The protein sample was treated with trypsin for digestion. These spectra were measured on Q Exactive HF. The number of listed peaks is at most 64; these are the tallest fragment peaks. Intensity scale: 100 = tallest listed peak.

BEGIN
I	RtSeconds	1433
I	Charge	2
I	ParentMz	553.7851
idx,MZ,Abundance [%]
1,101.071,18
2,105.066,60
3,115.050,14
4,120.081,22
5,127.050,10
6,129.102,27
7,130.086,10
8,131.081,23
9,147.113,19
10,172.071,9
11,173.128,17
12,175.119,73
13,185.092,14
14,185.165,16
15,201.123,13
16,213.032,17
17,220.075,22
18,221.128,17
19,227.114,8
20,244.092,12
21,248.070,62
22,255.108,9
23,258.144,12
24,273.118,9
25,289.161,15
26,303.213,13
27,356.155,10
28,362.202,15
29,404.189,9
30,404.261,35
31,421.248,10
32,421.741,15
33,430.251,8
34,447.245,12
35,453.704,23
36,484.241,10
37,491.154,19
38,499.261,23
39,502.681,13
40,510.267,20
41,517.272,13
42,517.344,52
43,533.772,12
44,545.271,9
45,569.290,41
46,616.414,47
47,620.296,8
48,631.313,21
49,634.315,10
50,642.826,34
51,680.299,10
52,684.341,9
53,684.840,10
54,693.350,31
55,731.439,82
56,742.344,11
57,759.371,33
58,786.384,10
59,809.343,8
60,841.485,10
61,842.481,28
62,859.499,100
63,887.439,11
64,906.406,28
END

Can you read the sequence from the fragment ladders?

For the precursor at m/z 553.7851 in charge state 2+, the neutral mass is 1105.556 Da.

Here is the y series, read from the C-terminus and starting from water plus a proton (19.018):
y1 175.119: +156.101 = R
y2 303.213: +128.094 = K
y3 404.261: +101.048 = T
y4 517.344: +113.083 = L/I
y5 616.414: +99.070 = V
y6 731.439: +115.025 = D
y7 859.499: +128.060 = Q
Interval from the last y ion to the full peptide (MH+): 247.06 = possibly C(+57.02) + S

The b series goes from the N-terminus, and its starting value is a proton (1.007):
b2 248.070: +247.063 = possibly C(+57.02) + S
b4 491.154: +243.084 = possibly D + Q, or E + N, or G + W

Putting the steps together: <gap 247.063>QDVLTKR. This is not a full sequence. L is written for L/I.

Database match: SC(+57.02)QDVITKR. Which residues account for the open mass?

247.063 Da is SC(+57.02), whose residues add up to 247.063.
Peptide mass: 1105.555 Da (calculated).

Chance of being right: 0.99
What each peak is: {"101.071": "imm Q", "175.119": "y1", "220.075": "a2", "244.092": "int(QD)", "248.070": "b2", "303.213": "y2", "404.261": "y3", "421.248": "y7-H2O++", "421.741": "y7-NH3++", "430.251": "y7++", "491.154": "b4", "510.267": "y8++", "517.344": "y4", "545.271": "prec-NH3++", "616.414": "y5", "731.439": "y6", "841.485": "y7-H2O", "859.499": "y7"}